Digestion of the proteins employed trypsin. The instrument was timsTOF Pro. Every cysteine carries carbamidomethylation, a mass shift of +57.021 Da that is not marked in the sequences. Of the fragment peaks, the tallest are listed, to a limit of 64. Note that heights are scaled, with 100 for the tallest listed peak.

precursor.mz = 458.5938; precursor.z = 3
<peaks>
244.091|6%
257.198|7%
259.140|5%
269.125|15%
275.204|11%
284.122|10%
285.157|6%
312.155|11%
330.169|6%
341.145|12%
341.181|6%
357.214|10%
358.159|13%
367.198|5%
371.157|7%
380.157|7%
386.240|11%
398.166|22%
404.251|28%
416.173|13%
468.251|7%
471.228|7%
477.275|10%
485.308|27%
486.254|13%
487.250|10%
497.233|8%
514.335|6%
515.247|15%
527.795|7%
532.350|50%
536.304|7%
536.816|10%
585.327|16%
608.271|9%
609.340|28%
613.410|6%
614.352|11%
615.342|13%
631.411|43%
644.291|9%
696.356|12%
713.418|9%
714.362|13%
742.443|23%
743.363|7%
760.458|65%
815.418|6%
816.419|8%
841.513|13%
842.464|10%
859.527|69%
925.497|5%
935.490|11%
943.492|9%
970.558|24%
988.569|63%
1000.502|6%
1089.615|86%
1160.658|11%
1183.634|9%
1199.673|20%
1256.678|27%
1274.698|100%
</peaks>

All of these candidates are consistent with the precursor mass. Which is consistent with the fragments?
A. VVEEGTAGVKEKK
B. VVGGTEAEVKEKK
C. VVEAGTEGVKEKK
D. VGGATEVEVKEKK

D, sequence VGGATEVEVKEKK.

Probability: 99%
Assigned peaks:
257.198	y2-H2O
275.204	y2
285.157	b4
312.155	internal-TEV-H2O
330.169	internal-TEV
357.214	internal-EVK
358.159	internal-EVE
386.240	y3-H2O
404.251	y3
485.308	internal-VKEK
486.254	internal-EVKE
487.250	a6
497.233	b6-H2O
514.335	y4-H2O
515.247	b6
532.350	y4
536.304	y9-H2O^2+
609.340	y11^2+
613.410	y5-H2O
631.411	y5
742.443	y6-H2O
743.363	b8
760.458	y6
841.513	y7-H2O
859.527	y7
970.558	y8-H2O
988.569	y8
1089.615	y9
1160.658	y10
1199.673	y11-H2O
1256.678	y12-H2O
1274.698	y12